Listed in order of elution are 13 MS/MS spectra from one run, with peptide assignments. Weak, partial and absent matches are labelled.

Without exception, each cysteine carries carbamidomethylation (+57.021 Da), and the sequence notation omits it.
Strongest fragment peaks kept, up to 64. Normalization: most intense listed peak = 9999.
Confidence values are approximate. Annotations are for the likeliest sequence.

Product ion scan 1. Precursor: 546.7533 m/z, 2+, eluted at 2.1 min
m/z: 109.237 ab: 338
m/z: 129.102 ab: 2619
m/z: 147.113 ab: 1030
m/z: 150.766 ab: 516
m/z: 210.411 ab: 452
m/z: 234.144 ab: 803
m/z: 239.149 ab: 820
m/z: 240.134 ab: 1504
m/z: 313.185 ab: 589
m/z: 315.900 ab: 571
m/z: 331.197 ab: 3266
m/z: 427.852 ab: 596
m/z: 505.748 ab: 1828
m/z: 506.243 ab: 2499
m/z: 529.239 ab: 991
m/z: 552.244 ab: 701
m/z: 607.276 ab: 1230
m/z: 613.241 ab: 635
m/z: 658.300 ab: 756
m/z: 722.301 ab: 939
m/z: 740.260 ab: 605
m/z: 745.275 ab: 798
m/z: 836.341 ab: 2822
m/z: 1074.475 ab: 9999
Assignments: 147.113 -> y1, 234.144 -> y2, 331.197 -> y3, 607.276 -> y5, 722.301 -> y6, 836.341 -> y7, 129.102 -> y1-H2O, 313.185 -> y3-H2O, 658.300 -> y6-CH4SO, 239.149 -> b2-H2O, 240.134 -> b2-NH3, 745.275 -> b6-NH3
Candidates, best first:
1. QKNDM(ox)EPSK	99%

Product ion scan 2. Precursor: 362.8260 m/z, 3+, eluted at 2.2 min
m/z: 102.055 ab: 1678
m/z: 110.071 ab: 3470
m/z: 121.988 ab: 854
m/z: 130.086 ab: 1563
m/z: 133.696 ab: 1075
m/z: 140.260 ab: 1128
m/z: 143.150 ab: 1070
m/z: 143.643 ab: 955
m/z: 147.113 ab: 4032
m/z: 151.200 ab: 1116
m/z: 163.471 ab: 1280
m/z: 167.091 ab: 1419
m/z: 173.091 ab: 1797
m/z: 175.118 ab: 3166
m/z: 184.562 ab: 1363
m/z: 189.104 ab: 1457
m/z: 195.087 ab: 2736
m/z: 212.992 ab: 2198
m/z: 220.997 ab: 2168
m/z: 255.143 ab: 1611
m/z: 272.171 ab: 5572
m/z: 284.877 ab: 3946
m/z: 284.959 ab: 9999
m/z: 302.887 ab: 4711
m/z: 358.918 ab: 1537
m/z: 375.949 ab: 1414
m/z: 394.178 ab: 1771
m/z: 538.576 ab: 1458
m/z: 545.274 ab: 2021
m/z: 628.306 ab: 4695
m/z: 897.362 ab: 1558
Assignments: -
Candidates, best first: no reliable match

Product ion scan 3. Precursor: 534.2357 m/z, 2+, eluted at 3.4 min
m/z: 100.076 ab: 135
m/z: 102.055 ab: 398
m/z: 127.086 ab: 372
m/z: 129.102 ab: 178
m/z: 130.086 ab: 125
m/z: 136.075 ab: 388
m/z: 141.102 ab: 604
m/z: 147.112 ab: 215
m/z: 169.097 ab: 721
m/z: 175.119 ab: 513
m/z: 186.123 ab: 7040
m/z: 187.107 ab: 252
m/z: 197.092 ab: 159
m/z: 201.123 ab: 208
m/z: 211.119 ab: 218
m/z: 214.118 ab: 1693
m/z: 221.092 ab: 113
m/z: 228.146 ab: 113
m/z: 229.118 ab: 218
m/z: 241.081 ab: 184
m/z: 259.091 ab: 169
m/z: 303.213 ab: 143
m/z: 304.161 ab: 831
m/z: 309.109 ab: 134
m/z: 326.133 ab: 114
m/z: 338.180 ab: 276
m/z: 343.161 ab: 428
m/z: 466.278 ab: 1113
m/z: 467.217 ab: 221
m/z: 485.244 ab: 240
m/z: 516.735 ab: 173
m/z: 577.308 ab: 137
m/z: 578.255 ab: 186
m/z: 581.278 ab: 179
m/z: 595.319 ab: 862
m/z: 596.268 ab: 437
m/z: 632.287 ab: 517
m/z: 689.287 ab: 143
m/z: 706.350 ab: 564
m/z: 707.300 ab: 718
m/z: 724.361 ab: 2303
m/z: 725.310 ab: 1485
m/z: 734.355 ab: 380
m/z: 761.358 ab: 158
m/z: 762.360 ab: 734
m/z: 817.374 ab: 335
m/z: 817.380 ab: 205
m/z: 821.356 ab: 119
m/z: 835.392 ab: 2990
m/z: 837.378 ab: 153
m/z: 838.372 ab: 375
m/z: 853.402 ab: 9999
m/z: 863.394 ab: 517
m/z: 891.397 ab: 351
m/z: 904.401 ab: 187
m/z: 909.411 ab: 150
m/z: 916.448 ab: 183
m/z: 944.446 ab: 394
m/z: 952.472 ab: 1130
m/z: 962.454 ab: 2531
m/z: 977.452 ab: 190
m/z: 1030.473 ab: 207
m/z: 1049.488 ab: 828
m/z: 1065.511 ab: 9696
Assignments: -
Candidates, best first: unassigned

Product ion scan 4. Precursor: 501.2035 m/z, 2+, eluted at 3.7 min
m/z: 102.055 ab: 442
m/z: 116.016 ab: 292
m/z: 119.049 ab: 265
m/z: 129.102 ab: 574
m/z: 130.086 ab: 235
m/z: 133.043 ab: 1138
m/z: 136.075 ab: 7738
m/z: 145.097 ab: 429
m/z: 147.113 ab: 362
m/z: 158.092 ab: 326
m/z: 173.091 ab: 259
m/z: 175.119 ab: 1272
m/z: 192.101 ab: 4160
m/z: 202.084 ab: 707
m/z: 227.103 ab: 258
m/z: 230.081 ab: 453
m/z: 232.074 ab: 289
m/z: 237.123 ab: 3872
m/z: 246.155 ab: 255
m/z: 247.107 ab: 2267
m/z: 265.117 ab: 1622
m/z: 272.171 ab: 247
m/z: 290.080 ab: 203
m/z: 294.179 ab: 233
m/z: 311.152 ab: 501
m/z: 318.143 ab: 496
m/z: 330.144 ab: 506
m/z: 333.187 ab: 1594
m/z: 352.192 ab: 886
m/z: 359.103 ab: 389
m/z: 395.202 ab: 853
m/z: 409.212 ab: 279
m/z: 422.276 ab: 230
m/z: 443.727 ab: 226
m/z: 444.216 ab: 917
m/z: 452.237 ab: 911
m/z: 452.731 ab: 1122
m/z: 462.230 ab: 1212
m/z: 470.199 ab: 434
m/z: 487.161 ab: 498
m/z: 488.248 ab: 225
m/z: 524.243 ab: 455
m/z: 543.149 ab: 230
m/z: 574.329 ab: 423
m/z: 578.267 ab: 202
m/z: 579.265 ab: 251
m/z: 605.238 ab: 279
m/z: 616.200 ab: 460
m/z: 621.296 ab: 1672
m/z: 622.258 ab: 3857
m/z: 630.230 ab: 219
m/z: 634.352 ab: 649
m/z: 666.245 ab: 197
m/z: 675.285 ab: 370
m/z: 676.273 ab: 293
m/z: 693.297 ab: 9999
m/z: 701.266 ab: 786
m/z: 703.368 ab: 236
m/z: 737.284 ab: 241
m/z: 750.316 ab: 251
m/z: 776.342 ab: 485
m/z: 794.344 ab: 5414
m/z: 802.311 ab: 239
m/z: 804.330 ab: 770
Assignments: -
Candidates, best first: unknown

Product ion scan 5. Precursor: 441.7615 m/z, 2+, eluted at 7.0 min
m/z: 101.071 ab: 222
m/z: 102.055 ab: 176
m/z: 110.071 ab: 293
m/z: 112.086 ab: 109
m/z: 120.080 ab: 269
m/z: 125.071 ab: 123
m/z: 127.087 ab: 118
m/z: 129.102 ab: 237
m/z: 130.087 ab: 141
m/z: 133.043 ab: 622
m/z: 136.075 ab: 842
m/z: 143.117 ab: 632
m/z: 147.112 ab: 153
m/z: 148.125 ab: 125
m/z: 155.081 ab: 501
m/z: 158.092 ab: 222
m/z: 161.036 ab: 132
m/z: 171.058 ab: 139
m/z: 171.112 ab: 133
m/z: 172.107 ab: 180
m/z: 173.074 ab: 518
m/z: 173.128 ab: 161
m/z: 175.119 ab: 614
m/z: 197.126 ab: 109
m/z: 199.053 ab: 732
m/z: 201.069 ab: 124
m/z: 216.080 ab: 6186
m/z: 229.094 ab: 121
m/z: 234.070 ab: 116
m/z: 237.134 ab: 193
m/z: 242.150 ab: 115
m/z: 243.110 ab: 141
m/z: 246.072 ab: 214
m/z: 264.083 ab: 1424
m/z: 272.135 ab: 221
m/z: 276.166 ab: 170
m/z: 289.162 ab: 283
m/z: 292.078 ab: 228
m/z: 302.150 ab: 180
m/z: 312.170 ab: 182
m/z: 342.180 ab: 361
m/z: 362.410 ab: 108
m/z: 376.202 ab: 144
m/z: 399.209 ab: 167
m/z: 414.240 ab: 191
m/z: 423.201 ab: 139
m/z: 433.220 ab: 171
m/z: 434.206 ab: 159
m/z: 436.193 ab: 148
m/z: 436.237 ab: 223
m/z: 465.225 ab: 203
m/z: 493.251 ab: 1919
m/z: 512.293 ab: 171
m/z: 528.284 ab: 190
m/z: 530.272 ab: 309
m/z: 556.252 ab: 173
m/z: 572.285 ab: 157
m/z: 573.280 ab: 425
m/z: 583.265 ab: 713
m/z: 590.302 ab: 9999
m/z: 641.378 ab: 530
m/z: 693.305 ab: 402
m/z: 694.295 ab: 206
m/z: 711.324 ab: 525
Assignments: 175.119 -> y1, 414.240 -> y4, 528.284 -> y5, 641.378 -> y6, 242.150 -> b2, 158.092 -> y1-NH3, 101.071 -> imm. Q, 112.086 -> imm. R-NH3
Candidates, best first:
1. LQLNPAAR	40%
2. another sequence or form	60%

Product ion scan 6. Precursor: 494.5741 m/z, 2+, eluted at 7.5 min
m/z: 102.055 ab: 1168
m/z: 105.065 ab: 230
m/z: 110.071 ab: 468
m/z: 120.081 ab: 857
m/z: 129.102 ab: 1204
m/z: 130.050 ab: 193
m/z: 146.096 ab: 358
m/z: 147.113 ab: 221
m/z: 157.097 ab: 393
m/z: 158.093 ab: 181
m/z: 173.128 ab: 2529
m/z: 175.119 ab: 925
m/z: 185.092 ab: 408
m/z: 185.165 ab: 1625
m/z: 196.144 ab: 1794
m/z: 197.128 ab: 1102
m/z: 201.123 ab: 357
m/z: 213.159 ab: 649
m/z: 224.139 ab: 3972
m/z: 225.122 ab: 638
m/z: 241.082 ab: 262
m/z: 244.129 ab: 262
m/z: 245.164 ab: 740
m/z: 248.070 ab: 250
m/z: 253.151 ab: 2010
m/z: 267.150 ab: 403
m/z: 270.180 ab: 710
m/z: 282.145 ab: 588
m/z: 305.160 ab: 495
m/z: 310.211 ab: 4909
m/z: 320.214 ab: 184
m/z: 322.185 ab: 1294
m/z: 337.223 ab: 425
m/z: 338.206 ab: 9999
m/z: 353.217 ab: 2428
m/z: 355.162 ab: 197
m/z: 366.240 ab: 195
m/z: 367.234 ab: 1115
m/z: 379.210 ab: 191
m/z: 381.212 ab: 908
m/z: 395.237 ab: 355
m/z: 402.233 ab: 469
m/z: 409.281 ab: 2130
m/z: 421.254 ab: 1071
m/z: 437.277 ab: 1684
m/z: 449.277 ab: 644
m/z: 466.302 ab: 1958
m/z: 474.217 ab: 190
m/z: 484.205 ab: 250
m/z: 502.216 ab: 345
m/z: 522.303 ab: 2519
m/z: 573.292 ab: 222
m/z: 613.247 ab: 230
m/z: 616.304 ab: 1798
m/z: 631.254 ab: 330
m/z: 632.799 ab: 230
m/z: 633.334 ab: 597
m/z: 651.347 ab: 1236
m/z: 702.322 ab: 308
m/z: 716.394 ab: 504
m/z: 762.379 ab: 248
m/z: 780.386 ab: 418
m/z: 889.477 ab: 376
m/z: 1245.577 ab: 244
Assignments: -
Candidates, best first: not identified

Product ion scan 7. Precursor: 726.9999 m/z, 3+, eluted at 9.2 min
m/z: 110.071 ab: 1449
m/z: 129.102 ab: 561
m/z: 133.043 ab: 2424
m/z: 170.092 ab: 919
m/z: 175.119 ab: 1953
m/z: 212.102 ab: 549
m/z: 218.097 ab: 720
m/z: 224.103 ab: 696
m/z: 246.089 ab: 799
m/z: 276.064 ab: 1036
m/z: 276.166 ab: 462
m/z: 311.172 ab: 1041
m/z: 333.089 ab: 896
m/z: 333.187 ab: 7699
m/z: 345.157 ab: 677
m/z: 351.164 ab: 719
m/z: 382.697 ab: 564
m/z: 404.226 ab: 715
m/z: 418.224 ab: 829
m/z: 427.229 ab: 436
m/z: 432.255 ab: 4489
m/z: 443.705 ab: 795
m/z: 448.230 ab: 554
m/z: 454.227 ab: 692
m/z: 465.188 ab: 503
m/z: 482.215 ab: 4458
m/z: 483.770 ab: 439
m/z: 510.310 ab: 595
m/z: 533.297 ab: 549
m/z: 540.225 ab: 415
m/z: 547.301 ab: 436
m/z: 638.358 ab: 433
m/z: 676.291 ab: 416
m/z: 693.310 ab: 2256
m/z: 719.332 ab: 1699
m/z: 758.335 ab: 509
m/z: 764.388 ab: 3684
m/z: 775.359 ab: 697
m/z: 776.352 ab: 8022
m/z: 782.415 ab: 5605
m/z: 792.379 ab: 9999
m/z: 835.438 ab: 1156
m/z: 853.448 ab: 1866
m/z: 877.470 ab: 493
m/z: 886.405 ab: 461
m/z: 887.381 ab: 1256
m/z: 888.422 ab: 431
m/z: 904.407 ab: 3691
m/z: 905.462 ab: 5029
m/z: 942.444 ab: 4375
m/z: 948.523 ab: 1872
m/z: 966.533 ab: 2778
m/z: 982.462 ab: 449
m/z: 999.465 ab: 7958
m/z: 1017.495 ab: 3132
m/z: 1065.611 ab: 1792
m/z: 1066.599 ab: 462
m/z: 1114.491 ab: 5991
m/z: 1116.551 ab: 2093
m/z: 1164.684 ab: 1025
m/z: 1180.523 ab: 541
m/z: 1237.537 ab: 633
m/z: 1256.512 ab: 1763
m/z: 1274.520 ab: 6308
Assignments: -
Candidates, best first: not identified

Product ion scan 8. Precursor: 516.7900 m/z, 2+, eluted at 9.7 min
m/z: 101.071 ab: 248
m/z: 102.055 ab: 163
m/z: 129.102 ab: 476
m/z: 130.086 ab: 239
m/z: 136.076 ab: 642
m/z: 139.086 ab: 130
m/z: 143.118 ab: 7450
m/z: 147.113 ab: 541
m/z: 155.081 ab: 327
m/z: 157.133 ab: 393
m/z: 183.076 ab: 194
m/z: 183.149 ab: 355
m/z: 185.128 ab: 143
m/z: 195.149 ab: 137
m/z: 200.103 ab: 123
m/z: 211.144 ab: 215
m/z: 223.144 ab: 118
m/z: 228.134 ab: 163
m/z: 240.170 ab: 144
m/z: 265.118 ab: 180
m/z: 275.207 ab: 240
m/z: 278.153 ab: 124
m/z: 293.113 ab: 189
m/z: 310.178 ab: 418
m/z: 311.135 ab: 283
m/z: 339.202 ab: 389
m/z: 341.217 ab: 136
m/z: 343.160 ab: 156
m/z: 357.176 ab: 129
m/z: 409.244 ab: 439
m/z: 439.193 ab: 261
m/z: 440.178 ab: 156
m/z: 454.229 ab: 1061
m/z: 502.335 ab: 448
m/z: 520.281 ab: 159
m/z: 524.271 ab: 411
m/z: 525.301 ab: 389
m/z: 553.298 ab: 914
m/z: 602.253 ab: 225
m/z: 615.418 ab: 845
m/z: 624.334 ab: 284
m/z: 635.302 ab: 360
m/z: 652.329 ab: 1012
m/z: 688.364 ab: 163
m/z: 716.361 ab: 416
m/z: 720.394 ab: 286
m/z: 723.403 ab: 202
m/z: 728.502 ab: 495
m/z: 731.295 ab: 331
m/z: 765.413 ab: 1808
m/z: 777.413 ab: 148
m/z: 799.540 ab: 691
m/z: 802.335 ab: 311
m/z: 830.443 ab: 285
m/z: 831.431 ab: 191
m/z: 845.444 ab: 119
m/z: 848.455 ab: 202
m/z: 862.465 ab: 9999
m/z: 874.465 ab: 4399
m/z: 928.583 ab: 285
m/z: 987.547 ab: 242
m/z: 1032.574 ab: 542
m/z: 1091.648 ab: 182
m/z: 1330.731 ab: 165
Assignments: 147.113 -> y1, 278.153 -> y2, 520.281 -> y4, 310.178 -> y5 2+, 720.394 -> y6, 848.455 -> y7, 185.128 -> b2, 129.102 -> y1-H2O, 130.086 -> y1-NH3, 830.443 -> y7-H2O, 831.431 -> y7-NH3, 157.133 -> a2, 1032.574 -> precursor, 101.071 -> imm. Q, 102.055 -> imm. E
Candidates, best first:
1. ALQTVIEMK	90%

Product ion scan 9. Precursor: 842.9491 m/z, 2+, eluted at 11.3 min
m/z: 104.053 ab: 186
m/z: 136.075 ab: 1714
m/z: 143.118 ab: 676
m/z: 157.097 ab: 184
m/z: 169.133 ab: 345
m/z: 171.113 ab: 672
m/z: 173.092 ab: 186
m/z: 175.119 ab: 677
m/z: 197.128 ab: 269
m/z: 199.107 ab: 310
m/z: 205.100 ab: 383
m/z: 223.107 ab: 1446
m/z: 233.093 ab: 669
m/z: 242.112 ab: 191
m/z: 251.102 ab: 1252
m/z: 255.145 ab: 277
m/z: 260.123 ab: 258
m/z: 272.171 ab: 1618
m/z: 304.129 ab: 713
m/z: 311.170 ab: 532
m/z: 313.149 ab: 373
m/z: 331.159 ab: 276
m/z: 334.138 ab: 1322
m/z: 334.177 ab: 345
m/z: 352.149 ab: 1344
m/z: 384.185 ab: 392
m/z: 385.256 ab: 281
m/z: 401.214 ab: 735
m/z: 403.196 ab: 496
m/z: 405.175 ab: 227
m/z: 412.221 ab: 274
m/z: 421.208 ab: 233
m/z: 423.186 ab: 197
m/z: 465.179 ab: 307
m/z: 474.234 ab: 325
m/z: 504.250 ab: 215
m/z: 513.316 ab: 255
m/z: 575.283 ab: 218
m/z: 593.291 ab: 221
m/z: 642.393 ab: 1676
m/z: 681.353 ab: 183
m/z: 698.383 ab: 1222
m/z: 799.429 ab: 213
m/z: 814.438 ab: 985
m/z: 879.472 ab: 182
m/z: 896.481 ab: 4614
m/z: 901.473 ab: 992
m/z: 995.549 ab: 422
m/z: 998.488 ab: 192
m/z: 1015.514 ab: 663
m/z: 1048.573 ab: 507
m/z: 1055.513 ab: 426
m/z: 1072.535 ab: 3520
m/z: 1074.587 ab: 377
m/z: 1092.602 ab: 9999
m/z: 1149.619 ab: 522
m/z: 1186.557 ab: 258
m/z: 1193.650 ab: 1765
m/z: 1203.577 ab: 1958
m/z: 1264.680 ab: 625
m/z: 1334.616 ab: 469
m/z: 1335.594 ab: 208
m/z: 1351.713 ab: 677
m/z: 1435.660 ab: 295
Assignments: -
Candidates, best first: no reliable match
Several fragments fit a peptide of similar m/z: SYTMMGNSGDSGLIPR (2+, m/z 843.38): 175.119 -> y1, 251.102 -> b2, 272.171 -> y2, 352.149 -> b3, 385.256 -> y3, 642.393 -> y6, 814.438 -> y8, 901.473 -> y9, 1015.514 -> y10, 1072.535 -> y11, 1203.577 -> y12, 1334.616 -> y13, 1435.660 -> y14

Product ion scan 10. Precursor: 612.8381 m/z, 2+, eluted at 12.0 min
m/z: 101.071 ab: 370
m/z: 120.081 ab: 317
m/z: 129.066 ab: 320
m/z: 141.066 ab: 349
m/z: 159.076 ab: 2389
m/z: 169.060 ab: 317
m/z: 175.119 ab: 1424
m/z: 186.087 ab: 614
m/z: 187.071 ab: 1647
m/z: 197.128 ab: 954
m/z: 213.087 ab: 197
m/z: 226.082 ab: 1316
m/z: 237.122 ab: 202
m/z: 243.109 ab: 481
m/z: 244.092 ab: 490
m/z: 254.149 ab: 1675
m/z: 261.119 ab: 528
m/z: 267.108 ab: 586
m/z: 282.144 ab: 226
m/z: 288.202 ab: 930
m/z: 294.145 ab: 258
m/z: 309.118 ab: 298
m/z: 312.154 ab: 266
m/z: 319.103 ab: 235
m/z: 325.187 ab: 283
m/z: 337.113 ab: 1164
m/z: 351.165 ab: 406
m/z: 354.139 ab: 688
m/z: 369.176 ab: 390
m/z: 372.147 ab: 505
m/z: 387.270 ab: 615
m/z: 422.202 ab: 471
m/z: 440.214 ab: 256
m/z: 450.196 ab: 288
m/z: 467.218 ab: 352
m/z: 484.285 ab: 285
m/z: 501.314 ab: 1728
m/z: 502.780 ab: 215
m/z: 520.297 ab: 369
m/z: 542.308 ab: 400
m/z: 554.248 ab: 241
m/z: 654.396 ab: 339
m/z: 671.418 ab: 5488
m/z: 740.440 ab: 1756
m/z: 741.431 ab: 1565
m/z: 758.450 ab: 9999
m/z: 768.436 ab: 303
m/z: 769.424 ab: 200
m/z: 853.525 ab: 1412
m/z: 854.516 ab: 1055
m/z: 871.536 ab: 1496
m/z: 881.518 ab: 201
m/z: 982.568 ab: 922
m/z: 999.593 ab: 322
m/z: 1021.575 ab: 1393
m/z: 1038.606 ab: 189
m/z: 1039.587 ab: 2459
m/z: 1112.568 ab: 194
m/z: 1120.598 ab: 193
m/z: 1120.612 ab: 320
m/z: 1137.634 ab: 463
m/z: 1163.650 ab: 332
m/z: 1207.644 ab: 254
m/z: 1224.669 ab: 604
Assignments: -
Candidates, best first: none found

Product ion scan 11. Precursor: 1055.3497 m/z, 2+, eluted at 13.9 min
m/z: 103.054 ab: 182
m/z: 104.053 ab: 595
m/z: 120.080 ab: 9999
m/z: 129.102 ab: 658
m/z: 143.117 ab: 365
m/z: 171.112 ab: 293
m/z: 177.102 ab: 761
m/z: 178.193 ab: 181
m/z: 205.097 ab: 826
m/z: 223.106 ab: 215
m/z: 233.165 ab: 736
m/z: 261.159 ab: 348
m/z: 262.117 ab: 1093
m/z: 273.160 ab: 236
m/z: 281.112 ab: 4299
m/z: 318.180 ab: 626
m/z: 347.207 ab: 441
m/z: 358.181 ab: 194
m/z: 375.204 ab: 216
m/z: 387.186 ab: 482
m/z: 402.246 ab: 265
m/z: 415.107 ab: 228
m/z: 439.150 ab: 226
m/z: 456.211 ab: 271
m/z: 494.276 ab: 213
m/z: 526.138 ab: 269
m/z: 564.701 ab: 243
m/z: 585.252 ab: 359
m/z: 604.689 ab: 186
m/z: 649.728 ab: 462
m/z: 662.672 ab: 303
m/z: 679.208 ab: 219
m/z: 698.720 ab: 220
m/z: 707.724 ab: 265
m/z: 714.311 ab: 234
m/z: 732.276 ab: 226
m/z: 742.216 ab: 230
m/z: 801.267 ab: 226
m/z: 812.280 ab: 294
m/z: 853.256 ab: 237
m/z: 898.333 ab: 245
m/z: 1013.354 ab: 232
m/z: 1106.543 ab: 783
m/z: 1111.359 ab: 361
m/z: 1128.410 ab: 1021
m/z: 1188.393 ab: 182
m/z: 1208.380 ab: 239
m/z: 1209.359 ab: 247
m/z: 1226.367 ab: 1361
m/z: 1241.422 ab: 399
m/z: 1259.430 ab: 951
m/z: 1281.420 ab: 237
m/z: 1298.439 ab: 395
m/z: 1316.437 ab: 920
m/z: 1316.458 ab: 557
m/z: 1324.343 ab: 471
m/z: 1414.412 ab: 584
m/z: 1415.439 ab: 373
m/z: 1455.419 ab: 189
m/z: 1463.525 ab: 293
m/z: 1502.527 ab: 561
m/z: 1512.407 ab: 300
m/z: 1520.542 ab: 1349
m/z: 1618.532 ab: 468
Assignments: -
Candidates, best first: unidentified

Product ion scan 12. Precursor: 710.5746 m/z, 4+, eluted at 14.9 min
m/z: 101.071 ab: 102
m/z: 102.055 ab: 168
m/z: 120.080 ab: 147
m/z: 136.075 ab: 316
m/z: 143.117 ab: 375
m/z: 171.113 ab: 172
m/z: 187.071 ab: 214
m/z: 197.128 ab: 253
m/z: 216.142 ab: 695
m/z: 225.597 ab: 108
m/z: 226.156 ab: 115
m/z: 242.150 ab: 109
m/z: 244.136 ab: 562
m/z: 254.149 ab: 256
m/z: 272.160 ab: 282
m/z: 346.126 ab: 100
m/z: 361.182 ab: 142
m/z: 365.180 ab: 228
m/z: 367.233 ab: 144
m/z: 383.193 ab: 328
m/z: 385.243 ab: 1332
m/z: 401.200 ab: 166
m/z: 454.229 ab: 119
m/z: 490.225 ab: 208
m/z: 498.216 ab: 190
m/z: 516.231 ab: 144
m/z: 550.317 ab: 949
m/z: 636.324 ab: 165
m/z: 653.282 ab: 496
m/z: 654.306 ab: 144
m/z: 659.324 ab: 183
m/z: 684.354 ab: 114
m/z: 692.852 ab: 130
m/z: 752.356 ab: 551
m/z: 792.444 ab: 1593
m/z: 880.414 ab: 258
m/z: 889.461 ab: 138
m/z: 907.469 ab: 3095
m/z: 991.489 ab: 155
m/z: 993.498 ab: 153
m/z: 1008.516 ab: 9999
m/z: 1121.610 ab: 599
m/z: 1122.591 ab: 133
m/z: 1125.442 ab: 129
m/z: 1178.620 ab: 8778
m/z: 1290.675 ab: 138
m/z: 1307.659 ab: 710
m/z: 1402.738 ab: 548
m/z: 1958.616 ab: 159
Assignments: -
Candidates, best first: unknown

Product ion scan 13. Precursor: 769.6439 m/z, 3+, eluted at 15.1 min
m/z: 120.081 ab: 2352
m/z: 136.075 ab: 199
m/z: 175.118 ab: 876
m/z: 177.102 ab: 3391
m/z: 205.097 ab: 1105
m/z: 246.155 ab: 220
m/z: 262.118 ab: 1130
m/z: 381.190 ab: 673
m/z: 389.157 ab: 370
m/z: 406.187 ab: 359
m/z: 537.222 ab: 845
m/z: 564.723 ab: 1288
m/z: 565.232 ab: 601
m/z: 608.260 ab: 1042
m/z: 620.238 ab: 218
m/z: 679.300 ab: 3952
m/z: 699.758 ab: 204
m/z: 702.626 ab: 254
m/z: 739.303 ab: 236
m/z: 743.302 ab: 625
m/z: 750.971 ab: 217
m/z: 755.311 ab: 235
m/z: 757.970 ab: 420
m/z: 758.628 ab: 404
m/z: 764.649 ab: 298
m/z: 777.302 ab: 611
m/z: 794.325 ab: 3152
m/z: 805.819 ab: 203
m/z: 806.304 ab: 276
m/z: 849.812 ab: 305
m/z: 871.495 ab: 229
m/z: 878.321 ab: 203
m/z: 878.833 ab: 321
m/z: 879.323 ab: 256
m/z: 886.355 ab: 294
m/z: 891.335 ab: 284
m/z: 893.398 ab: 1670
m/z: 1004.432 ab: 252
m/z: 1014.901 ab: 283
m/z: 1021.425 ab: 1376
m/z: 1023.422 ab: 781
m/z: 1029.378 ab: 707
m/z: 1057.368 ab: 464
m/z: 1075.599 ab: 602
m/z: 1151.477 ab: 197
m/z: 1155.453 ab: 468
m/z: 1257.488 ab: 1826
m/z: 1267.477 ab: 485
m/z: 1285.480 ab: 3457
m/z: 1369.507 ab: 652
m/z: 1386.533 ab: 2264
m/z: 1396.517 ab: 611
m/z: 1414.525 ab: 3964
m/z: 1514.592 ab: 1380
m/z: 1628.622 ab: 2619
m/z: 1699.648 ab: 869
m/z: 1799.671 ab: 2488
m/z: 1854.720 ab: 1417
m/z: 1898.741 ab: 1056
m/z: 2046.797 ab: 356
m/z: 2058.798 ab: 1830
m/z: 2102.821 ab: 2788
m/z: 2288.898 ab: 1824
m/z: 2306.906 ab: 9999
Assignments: -
Candidates, best first: unidentified

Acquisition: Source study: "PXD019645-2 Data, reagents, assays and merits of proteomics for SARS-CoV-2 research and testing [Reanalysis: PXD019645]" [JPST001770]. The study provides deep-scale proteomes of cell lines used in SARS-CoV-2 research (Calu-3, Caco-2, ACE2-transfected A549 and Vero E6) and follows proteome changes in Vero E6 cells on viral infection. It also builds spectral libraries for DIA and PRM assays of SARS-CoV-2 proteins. The digesting enzyme was trypsin. Source instrument: Orbitrap Fusion Lumos.